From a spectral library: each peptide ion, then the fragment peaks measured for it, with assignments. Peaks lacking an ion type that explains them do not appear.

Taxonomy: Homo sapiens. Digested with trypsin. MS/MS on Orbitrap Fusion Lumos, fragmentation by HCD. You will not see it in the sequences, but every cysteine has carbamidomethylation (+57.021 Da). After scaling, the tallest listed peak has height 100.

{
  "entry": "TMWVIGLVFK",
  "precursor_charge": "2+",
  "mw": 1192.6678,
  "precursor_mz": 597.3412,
  "peakList": [[961.59,100,"y8"],[676.44,70,"y6"],[205.10,61,"a2"],[159.09,55,"immonium W"],[775.51,52,"y7"],[233.10,37,"b2"],[563.35,34,"y5"],[294.18,27,"y2"],[258.16,23,"int. WV-CO"],[472.79,20,"y8-NH3++"],[286.16,17,"int. WV"],[147.11,12,"y1"]]
}
Assignment confidence: 0.99

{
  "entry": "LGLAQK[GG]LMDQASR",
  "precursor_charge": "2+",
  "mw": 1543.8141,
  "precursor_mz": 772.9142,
  "peakList": [[820.40,100,"y7"],[1062.54,98,"y8"],[707.32,84,"y6"],[1190.59,61,"y9"],[461.25,46,"y4"],[576.28,38,"y5"],[716.38,34,"y12++"],[284.20,29,"b3"],[725.43,26,"b6"],[1213.64,26,"b10 13C"],[262.15,21,"y2"],[1212.63,18,"b10"]]
}
Assignment confidence: 0.99

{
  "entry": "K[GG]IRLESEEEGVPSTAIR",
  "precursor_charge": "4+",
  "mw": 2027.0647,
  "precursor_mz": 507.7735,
  "peakList": [[644.37,100,"y6"],[322.69,80,"y6++"],[547.32,42,"y5"],[643.32,36,"b10++"],[550.29,30,"b8++"],[1285.64,22,"b10"],[460.29,21,"y4"],[970.52,20,"b7"],[1099.58,17,"b8"],[626.36,14,"y6-H2O"],[157.10,13,"int. GV"],[175.12,12,"y1"],[485.77,10,"b7++"],[754.46,10,"b5"],[541.29,7,"b8-H2O++"],[185.09,6,"int. PS"],[187.07,6,"int. EG"],[359.24,6,"y3"],[1228.61,5,"b9"]]
}
Assignment confidence: 0.99

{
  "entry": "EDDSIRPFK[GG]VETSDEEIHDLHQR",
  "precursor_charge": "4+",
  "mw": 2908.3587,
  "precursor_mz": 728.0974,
  "peakList": [[804.87,100,"y13++"],[740.35,93,"y12++"],[854.40,90,"y14++"],[784.06,63,"y18+++"],[689.82,40,"y11++"],[698.31,38,"b6-H2O"],[889.11,37,"y21+++"],[942.43,37,"b8-H2O"],[850.76,36,"y20+++"],[795.87,36,"y13-H2O++"],[822.08,36,"y19+++ 13C"],[553.32,32,"y4"],[668.35,28,"y5"],[440.24,25,"y3"],[429.13,21,"b4-H2O"],[459.75,20,"y7++"],[403.21,20,"y6++"],[227.07,18,"b2-H2O"],[588.80,17,"y9++"],[821.75,17,"y19+++"],[716.33,16,"b6"],[918.49,16,"y7"],[724.09,16,"parent-NH3++++ 13C"],[646.81,15,"y10++ 13C"],[723.85,15,"parent-NH3++++"],[245.08,14,"b2"],[175.12,14,"y1"],[303.18,13,"y2"],[1185.57,12,"b9-NH3"],[723.60,12,"parent-H2O++++"],[646.31,12,"y10++"],[342.09,11,"b3-H2O"]]
}
Assignment confidence: 0.99

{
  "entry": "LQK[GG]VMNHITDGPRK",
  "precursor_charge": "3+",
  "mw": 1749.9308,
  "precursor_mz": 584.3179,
  "peakList": [[755.40,100,"y12++"],[673.36,85,"y6"],[457.29,67,"y4"],[634.33,56,"y11++"],[786.45,37,"y7"],[242.15,28,"b2"],[746.89,21,"y12-NH3++"],[483.25,20,"b7++"],[746.39,19,"y12-H2O++"],[484.29,17,"b3"],[811.42,17,"b6-NH3"],[519.27,16,"y9++"],[819.43,15,"y13++"],[225.12,14,"b2-NH3"],[1168.60,13,"y10"],[810.91,13,"y13-NH3++"],[572.32,13,"y5"],[462.26,12,"y8++"],[252.11,9,"int. NH"]]
}
Assignment confidence: 0.99